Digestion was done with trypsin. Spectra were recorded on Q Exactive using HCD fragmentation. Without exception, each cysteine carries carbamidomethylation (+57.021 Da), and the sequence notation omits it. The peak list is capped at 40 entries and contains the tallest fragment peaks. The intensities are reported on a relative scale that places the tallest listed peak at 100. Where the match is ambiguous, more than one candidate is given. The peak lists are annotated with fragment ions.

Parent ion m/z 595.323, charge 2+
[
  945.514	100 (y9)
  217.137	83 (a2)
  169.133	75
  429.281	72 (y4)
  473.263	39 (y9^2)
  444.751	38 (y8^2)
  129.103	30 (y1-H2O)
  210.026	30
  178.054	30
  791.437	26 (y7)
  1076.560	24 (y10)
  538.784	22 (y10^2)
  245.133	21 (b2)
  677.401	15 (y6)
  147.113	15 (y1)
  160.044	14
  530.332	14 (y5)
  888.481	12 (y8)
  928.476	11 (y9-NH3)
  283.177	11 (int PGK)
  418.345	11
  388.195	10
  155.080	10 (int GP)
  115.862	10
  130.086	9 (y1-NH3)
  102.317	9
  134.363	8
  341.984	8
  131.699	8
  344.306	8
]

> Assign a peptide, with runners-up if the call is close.
* IMGPNFTPGKK (prob. 99%)

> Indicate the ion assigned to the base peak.
That peak, m/z 945.514, is y9: the last 9 residues (GPNFTPGKK), charge 1+.